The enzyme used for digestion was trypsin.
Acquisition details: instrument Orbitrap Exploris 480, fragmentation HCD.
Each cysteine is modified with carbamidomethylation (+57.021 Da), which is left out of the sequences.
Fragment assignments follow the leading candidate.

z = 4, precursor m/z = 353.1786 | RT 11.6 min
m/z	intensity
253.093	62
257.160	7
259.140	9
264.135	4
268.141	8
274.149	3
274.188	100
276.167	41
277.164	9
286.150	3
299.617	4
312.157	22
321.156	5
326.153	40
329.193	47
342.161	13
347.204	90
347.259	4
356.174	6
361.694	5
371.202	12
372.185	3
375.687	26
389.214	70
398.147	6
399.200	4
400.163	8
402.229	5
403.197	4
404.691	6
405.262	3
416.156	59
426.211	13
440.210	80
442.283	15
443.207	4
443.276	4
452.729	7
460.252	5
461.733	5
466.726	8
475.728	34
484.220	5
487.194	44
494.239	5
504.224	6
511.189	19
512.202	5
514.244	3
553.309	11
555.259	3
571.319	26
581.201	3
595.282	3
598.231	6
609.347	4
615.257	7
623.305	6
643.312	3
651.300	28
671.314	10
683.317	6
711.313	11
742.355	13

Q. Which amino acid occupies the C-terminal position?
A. Arginine [R].

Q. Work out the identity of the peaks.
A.
y2+: 274.188
y3+: 389.214
y4+: 460.252
b3+: 356.174
b5+: 514.244
b6+: 651.300
b6++: 326.153
b7++: 375.687
b8++: 440.210
b9++: 475.728
y2-NH3+: 257.160
y3-H2O+: 371.202
y3-NH3+: 372.185
b9-H2O++: 466.726
a6+: 623.305
internal HFTG: 443.207

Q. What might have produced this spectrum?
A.
- AHFTGHVEAADVR (very strong, 99%)

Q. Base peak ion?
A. Identity of m/z 274.188: y2+ - the last 2 residues (VR), charge 1+.

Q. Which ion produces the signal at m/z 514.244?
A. The m/z 514.244 peak is b5+, meaning the first 5 residues (AHFTG), charge 1+.